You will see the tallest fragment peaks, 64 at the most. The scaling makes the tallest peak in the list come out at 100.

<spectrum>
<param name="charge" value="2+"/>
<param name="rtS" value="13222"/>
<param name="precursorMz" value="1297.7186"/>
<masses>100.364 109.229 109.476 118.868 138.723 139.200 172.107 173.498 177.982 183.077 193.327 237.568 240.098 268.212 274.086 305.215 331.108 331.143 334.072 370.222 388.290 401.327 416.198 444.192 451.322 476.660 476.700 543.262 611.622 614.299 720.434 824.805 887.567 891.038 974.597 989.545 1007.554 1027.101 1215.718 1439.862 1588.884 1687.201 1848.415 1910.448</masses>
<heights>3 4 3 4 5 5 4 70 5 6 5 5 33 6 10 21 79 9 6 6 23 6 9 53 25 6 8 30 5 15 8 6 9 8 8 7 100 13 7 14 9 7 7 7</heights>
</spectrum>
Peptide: [+42.0106]-AC[+57.0215]GLVASNLNLK[+304.2071]PGEC[+57.0215]LK[+304.2071]
Confidence: 0.90
Alternative assignments: none
Modifications: acetylation on the N-terminus, carbamidomethylation on C2, a TMTpro tag on K12, carbamidomethylation on C16 and a TMTpro tag on K18 | Calculated mass: 2593.4217 Da | Precursor error: +0.4 ppm | Explained intensity: 54% | Cleavages seen: 8 of 17 | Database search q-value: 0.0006 | Precursor neutral mass: 2593.423 Da | Stretches of unproven order: A1-C2, S7-L11, P13-L17
What each peak is:
mz,ion
451.32,y1+
1007.55,y6+
1439.86,y7+
274.09,b2+
331.11,b3+
444.19,b4+
543.26,b5+
614.30,b6+
989.55,y6-H2O+
416.20,a4+
331.14,internal C[+57.0215]GL
305.22,cleaved tag

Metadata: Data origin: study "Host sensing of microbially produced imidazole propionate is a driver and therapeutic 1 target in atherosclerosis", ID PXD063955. The sample was taken from Mus musculus. The study tests whether the microbial metabolite imidazole propionate (ImP) drives atherosclerosis through the imidazoline-1 receptor in myeloid cells. Mouse bone marrow-derived macrophages and embryonic fibroblasts were treated in vitro with or without ImP (10 µM), with or without the receptor antagonist AGN192403, for 3 h, then analysed by proteomics and phosphoproteomics. Proteolysis was carried out with trypsin. Setup: Orbitrap Fusion, HCD.